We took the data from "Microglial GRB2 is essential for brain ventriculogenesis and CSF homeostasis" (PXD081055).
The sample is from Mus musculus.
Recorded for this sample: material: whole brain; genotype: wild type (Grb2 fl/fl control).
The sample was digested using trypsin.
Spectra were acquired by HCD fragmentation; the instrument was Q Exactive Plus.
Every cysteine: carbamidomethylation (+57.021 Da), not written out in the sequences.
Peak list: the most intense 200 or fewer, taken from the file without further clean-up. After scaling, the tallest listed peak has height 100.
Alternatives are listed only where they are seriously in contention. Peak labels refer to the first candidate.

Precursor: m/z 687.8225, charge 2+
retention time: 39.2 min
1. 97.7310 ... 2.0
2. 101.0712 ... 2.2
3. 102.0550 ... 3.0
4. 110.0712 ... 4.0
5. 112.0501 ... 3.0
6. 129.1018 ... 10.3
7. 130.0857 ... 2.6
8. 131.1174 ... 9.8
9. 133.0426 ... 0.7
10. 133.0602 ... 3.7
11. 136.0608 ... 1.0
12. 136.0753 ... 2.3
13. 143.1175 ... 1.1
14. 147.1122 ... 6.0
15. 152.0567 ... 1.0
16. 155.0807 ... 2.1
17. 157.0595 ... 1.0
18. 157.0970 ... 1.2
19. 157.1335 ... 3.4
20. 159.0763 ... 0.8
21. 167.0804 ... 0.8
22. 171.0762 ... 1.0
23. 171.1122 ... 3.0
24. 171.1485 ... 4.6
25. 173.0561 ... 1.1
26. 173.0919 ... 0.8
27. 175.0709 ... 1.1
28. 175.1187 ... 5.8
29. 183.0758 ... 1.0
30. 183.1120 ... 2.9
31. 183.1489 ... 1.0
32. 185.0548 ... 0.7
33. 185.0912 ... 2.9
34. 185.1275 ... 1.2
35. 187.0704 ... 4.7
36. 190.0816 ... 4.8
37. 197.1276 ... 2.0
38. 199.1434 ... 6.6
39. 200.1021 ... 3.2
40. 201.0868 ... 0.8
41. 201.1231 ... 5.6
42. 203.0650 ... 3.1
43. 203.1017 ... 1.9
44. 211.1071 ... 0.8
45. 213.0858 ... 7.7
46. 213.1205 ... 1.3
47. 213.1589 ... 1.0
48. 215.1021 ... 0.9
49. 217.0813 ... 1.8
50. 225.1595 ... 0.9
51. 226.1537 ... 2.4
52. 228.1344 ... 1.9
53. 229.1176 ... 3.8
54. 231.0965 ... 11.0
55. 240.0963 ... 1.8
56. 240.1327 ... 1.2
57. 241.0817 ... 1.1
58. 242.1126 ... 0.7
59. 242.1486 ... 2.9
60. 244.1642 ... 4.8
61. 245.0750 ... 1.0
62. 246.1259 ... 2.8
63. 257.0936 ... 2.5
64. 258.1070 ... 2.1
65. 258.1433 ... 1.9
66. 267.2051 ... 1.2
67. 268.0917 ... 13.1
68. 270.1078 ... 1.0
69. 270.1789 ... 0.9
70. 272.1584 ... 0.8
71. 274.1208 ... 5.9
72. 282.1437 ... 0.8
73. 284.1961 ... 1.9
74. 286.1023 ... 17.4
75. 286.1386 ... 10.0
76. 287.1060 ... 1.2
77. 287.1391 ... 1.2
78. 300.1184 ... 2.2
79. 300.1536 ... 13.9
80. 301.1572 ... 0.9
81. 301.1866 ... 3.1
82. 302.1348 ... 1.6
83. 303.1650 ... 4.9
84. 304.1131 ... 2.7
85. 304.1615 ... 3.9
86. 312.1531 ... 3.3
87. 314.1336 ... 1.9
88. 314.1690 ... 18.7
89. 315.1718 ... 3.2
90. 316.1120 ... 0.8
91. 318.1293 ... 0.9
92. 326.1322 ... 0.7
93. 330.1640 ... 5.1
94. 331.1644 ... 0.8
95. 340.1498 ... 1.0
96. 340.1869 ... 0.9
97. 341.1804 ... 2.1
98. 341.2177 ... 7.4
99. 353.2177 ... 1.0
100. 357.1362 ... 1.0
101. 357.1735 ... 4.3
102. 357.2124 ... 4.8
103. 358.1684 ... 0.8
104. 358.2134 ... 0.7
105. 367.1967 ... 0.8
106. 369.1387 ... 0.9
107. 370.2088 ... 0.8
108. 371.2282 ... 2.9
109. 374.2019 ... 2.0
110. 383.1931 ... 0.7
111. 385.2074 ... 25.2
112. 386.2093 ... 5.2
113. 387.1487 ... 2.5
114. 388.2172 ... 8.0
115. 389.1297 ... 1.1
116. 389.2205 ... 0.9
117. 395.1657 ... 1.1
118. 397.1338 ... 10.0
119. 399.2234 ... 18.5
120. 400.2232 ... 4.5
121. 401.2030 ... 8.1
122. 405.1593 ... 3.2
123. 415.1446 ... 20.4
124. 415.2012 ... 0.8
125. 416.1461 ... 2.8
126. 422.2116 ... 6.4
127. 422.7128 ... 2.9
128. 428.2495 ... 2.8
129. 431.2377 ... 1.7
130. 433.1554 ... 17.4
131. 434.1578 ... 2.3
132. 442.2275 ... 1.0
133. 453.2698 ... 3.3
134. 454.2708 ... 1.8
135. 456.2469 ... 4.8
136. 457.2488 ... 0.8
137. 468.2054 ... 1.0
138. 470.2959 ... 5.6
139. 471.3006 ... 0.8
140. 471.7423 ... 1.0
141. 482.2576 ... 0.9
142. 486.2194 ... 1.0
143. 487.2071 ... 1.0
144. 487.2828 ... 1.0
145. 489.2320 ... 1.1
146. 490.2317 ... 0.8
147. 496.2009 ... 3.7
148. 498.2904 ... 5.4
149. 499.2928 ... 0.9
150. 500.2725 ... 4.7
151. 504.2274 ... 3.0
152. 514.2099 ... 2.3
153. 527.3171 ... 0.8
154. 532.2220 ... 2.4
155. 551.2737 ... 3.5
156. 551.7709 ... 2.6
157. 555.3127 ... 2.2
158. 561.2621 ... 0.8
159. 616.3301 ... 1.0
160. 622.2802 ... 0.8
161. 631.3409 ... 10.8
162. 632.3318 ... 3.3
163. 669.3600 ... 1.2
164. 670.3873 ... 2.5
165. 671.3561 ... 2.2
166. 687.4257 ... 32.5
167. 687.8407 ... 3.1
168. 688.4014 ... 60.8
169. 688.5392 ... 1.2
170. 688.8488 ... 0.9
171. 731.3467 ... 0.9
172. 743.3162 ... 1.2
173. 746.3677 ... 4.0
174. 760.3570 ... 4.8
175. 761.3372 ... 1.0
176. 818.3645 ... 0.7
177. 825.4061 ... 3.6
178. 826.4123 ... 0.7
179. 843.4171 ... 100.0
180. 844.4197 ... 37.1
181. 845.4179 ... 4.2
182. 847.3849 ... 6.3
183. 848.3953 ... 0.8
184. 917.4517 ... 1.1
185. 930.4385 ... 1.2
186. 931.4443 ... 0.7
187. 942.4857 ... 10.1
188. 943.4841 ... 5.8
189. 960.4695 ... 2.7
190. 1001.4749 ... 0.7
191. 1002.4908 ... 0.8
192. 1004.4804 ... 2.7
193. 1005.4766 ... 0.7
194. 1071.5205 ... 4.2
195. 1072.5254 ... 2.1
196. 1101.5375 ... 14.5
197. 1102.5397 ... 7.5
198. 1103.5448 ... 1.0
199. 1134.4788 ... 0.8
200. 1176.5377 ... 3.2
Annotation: 147.1122 [y1 +K]; 244.1642 [y2 +P]; 301.1866 [y3 +G]; 388.2172 [y4 +S]; 487.2828 [y5 +V]; 631.3409 [y7 +GS]; 746.3677 [y8 +D]; 843.4171 [y9 +P]; 422.2116 [y9^2]; 942.4857 [y10 +V]; 471.7423 [y10^2]; 1071.5205 [y11 +E]; 203.0650 [b2 +DS]; 304.1131 [b3 +T]; 433.1554 [b4 +E]; 532.2220 [b5 +V]; 129.1018 [y1-H2O]; 130.0857 [y1-NH3]; 226.1537 [y2-H2O]; 370.2088 [y4-H2O]; 825.4061 [y9-H2O]; 185.0548 [b2-H2O]; 286.1023 [b3-H2O]; 415.1446 [b4-H2O]; 514.2099 [b5-H2O]; 175.0709 [a2]; 405.1593 [a4]; 504.2274 [a5]; 242.1126 [SGP internal]; 270.1078 [PDG internal]; 300.1184 [STE-H2O internal]; 312.1531 [VPD internal]; 318.1293 [STE internal]; 330.1640 [TEV internal]; 341.1804 [VSGP internal]; 357.1362 [PDGS internal]; 102.0550 [Imm-E]; 287.1060 [b3-H2O iso1]; 331.1644 [TEV internal iso1]; 389.2205 [y4 iso1]; 416.1461 [b4-H2O iso1]; 422.7128 [y9^2 iso1]; 434.1578 [b4 iso1]; 826.4123 [y9-H2O iso1]; 844.4197 [y9 iso1]; 845.4179 [y9 iso2]; 943.4841 [y10 iso1]; 1072.5254 [y11 iso1]
Candidate: DSTEVPDGSVSGPK (prob. 0.99)
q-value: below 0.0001
Organism: Mus musculus
Observed mass: 1373.630 Da